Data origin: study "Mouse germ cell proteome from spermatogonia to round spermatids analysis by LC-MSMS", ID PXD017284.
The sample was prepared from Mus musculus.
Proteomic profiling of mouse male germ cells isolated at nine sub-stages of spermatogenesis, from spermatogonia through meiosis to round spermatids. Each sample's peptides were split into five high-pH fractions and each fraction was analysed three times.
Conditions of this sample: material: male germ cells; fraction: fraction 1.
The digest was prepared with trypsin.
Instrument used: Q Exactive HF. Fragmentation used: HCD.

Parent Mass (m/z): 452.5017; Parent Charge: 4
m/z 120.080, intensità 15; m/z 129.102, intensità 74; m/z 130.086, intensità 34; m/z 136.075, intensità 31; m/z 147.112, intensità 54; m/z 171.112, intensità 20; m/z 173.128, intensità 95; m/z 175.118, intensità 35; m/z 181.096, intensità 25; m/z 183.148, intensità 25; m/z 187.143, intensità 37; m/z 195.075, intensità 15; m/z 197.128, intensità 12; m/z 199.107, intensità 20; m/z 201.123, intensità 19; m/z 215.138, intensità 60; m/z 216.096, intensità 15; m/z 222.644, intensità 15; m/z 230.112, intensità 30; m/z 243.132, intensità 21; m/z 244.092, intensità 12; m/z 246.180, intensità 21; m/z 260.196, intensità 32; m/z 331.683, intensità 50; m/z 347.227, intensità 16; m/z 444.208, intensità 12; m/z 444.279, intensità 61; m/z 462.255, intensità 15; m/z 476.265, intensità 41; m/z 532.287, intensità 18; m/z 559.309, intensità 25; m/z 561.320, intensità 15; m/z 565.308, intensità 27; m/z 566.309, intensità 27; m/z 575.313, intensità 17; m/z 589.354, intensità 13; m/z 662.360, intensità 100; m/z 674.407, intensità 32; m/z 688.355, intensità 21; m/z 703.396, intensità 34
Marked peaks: y(1) at 147.112 | y(2) at 246.180 | y(3) at 347.227 | y(4) at 444.279 | y(4)^2 at 222.644 | y(5) at 559.309 | b(8)^2 at 476.265 | b(10)^2 at 575.313 | y(1)-H2O at 129.102 | y(1)-NH3 at 130.086 | b(10)-H2O^2 at 566.309
Possible peptides:
1) KLERPPETPTVDPTVK | 90%
Chemical formula: C80H135N21O26
Intensity explained: 31%
Cleavages seen: 7 of 15
Organism: Mus musculus
Observed mass: 1805.978 Da
Residues whose order the peaks leave open: K1-T8, P9-T10